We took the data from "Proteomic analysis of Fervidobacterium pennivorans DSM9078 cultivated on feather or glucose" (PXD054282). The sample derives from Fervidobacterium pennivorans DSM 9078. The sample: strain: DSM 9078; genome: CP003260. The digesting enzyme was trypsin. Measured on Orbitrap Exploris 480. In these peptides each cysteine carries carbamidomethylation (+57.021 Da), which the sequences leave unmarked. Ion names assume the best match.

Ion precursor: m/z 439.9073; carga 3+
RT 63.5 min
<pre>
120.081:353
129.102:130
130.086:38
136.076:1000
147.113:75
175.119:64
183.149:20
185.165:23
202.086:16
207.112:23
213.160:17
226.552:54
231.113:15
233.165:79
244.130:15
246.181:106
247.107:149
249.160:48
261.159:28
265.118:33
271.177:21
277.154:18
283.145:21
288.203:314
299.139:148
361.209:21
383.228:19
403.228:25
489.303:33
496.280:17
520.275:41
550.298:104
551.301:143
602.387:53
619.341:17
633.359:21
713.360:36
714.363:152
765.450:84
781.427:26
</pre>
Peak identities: y1 at 147.113, y2 at 246.181, y3 at 361.209, y4 at 489.303, y5 at 602.387, y6 at 765.450, y6(2+) at 383.228, y1-H2O at 129.102, y1-NH3 at 130.086, a2 at 265.118, internal FL-CO at 233.165, internal KD at 244.130, internal LY-CO at 249.160, internal FL at 261.159, internal LY at 277.154, internal YLKD at 520.275, F immonium at 120.081, Y immonium at 136.076
Ranking:
#1 EYFLYLKDVK, probability 0.99
Molecular formula: C65H96N12O17
Calculated monoisotopic mass: 1316.7016 Da
Error: -1.2 ppm
Intensity explained: 60%
Observed mass: 1316.700 Da
Stretches of unproven order: E1-L4